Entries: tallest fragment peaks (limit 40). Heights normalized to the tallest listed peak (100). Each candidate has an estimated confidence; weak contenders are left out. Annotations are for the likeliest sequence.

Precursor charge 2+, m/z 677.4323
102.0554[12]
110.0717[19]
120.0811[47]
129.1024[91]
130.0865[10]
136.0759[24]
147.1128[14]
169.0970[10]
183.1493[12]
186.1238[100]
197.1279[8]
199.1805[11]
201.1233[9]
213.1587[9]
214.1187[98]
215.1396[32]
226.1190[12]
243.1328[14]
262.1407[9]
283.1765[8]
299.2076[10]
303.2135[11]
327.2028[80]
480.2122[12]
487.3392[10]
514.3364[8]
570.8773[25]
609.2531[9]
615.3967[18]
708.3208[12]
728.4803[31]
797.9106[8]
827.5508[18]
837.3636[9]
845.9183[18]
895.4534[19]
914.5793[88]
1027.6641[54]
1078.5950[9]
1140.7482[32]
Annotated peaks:
y1: 147.11
y2: 303.21
y4: 487.34
y5: 615.40
y6: 728.48
y7: 827.55
y8: 914.58
y9: 1027.66
y9++: 514.34
y10: 1140.75
y10++: 570.88
b2: 214.12
b3: 327.20
y1-H2O: 129.10
y1-NH3: 130.09
a2: 186.12
a3: 299.21
internal-IS: 201.12
internal-VL: 213.16
Proposed peptides:
* NVLISVLQAIRK - 0.99
Calculated monoisotopic mass: 1352.8504 Da; Precursor error: -0.2 ppm; Share of listed intensity explained: 69%; Backbone bonds with an ion: 9 of 11; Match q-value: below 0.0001; Order not shown by the fragments: N1-V2, A9-I10
Probably mixed in: ELVLQREVEVEVESMDK, 3+, precursor 678.01. Ions: b2 243.13, y2 262.14, y4 480.21, y5 609.25, y6 708.32, y7 837.36

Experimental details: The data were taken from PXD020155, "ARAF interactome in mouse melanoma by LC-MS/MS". Organism: Mus musculus. Recorded for this sample: strain: NRAS-mutated mouse melanoma cells; material: cultured melanoma cells; medium: HAM F-12 with 10% fetal bovine serum; extract: anti-ARAF immunoprecipitation, on-bead tryptic digest. The protein sample was treated with trypsin for digestion. Setup: Q Exactive HF-X, HCD.